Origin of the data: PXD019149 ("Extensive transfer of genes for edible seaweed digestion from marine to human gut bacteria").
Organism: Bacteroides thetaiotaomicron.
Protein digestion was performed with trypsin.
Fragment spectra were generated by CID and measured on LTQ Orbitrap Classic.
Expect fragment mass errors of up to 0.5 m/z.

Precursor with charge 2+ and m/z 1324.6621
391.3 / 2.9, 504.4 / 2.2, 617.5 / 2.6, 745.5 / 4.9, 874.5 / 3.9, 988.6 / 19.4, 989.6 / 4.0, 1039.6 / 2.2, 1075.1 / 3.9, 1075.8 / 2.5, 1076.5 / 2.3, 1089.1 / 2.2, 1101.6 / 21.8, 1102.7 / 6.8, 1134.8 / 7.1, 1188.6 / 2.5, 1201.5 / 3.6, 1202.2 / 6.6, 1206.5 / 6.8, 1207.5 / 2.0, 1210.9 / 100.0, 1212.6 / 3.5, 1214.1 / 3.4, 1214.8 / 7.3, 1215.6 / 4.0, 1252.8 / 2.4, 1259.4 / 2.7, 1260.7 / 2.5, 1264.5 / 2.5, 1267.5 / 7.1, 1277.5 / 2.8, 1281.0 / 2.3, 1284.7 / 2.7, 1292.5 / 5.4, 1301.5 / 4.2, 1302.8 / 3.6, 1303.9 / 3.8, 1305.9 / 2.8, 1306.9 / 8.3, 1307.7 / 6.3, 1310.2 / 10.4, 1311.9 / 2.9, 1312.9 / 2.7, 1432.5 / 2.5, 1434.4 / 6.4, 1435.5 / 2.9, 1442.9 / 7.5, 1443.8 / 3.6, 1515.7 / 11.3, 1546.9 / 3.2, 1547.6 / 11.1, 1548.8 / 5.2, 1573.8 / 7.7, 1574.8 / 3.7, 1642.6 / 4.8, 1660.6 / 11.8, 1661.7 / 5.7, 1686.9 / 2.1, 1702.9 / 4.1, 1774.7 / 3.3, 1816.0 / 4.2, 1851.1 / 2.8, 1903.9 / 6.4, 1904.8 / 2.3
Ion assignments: 391.3 y3+ | 504.4 y4+ | 617.5 y5+ | 745.5 y6+ | 874.5 y7+ | 988.6 y8+ | 1101.6 y9+ | 1214.8 y10+ | 1442.9 y12+ | 1573.8 y13+ | 1702.9 y14+ | 1816.0 y15+ | 1210.9 y21++ | 1206.5 b11+ | 1547.6 b14+ | 1660.6 b15+ | 1774.7 b16+ | 1903.9 b17+ | 1188.6 b11-H2O+ | 1301.5 b12-H2O+ | 989.6 y8+ 13C | 1102.7 y9+ 13C | 1207.5 b11+ 13C | 1215.6 y10+ 13C | 1443.8 y12+ 13C | 1574.8 y13+ 13C | 1661.7 b15+ 13C | 1904.8 b17+ 13C
Proposed peptides:
1. DIPGDTSFLEMLDILNEQLISER [99%]
Modified residues: none; Chemical formula: C115H186N28O41S; Mass error: +1.7 ppm; Share of listed intensity explained: 64%; From protein: Succinate dehydrogenase (frdB, A0A0P0EKR9); Residues: 30-52; Observed mass: 2647.310 Da; Order taken from the database: D1-I2, P3-F8, L12-D13, S21-R23